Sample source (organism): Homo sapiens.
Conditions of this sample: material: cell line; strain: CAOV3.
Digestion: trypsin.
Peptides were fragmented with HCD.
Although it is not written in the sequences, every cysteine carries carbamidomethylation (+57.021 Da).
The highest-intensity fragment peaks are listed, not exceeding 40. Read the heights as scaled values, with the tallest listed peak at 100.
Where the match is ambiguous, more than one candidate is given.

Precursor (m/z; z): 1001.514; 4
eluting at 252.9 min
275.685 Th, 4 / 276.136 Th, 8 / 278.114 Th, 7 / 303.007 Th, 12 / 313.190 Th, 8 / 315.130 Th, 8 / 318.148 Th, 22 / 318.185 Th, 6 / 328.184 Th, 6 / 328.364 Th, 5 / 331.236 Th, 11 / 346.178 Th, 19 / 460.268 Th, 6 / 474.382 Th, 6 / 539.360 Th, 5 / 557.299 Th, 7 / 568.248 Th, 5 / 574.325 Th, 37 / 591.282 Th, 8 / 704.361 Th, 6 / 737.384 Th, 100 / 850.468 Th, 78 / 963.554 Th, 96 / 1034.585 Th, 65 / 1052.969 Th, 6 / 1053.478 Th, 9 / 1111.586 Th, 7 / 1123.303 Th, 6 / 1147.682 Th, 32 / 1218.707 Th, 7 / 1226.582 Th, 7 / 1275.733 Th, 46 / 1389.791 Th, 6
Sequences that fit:
1. LMEDLDRNKDQEVNFQEYVTFLGALALIYNEALK: 90%
Modifications: none
Elemental formula: C180H280N44O57S
Calculated monoisotopic mass: 4002.0085 Da
Bonds covered: 11 of 33
Protein: Protein S100-A6 (S100A6, P06703)
Measured neutral mass: 4002.027 Da
Peak labels:
ion	m/z
int(FQ)	276.136
int(YN)	278.114
int(GALA)	313.190
int(NEA)	315.130
y3	331.236
a3	346.178
y4	460.268
y5-NH3	557.299
y5	574.325
y6	737.384
y7	850.468
y8	963.554
y9	1034.585
b17++	1052.969
b17++ isotope	1053.478
y10	1147.682
y11	1218.707
y12	1275.733